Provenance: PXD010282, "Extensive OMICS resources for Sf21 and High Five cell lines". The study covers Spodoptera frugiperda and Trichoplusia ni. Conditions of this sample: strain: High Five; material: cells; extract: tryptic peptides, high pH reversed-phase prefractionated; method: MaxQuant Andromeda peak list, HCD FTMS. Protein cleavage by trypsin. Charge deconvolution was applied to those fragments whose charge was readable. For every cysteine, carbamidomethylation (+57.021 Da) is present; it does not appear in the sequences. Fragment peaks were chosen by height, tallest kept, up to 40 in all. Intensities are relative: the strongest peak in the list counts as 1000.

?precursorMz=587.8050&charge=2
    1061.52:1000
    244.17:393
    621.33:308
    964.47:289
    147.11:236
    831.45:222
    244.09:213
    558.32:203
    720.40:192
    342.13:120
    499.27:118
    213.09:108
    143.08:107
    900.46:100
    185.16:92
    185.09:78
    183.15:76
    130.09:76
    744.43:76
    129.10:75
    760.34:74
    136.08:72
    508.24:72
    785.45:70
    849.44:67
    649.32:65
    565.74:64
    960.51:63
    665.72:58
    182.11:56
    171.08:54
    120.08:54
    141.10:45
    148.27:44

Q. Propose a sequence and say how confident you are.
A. IPDEVIDM[+15.9949]VK
Estimated probability: 99%

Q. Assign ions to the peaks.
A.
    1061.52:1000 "y9"
    244.17:393 "?"
    621.33:308 "y5"
    964.47:289 "y8"
    147.11:236 "y1"
    831.45:222 "?"
    244.09:213 "?"
    558.32:203 "?"
    720.40:192 "y6"
    342.13:120 "PDE internal"
    499.27:118 "?"
    213.09:108 "PD internal"
    143.08:107 "?"
    900.46:100 "y8-CH4SO"
    185.16:92 "?"
    185.09:78 "PD-CO internal"
    183.15:76 "a2"
    130.09:76 "y1-NH3"
    744.43:76 "?"
    129.10:75 "y1-H2O"
    760.34:74 "?"
    136.08:72 "?"
    508.24:72 "y4"
    785.45:70 "?"
    849.44:67 "y7"
    649.32:65 "?"
    565.74:64 "?"
    960.51:63 "?"
    665.72:58 "?"
    182.11:56 "?"
    171.08:54 "?"
    120.08:54 "?"
    141.10:45 "?"
    148.27:44 "?"

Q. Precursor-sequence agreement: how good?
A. The theoretical value, m/z 587.8048, yields a relative error of +0.3 ppm.

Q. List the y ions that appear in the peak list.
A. y1, y4, y5, y6, y7, y8 and y9.

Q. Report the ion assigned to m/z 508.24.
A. The identity of the m/z 508.24 peak is y4: the last 4 residues (DMVK), charge 1+.

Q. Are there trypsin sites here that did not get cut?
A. Missed sites: 0.